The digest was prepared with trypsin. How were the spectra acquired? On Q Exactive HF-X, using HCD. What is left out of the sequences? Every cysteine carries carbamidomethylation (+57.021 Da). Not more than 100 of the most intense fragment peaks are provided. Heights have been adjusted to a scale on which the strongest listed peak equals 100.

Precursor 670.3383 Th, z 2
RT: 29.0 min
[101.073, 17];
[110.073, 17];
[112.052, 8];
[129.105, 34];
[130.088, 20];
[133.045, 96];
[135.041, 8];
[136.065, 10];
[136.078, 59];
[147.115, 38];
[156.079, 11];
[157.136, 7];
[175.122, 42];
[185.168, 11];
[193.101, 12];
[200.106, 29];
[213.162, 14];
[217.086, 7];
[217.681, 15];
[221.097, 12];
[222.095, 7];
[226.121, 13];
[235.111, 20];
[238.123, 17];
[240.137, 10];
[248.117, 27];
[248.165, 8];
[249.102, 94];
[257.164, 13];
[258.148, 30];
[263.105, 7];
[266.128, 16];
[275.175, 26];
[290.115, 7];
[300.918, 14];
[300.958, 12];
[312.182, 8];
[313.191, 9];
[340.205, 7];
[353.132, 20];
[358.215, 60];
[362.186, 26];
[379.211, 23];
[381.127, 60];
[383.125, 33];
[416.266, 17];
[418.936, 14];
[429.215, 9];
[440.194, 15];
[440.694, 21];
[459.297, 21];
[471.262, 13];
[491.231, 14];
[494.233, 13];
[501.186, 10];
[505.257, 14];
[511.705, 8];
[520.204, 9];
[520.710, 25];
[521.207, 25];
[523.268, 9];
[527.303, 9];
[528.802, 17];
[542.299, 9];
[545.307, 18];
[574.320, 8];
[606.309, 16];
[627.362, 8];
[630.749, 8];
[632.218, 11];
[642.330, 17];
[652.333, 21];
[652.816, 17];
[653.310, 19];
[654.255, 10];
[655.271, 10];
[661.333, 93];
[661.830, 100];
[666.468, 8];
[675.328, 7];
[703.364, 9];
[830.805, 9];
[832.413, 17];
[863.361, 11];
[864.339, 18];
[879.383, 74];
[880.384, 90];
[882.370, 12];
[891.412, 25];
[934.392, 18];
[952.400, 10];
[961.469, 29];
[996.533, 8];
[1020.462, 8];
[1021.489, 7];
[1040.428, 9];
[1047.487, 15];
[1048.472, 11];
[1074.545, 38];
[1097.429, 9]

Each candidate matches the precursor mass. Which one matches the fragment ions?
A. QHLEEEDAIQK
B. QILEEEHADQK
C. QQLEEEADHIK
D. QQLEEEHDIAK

Answer: A
b and y ions matched: 11 for A, 3 for B, 2 for C and 2 for D.

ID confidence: near certain, 99%
What each peak is: {"101.073": "a1", "110.073": "imm(H)", "129.105": "y1-H2O", "130.088": "y1-NH3", "147.115": "y1", "248.117": "b2-H2O", "249.102": "b2-NH3", "257.164": "y2-H2O", "258.148": "y2-NH3", "266.128": "b2", "275.175": "y2", "313.191": "int AIQ", "362.186": "b3-NH3", "379.211": "b3", "459.297": "y4", "491.231": "b4-NH3", "574.320": "y5", "606.309": "y10++", "661.333": "p-H2O++", "661.830": "p-NH3++", "703.364": "y6", "832.413": "y7", "863.361": "b7-H2O", "864.339": "b7-NH3", "934.392": "b8-H2O", "952.400": "b8", "961.469": "y8", "1047.487": "b9-H2O", "1048.472": "b9-NH3", "1074.545": "y9"}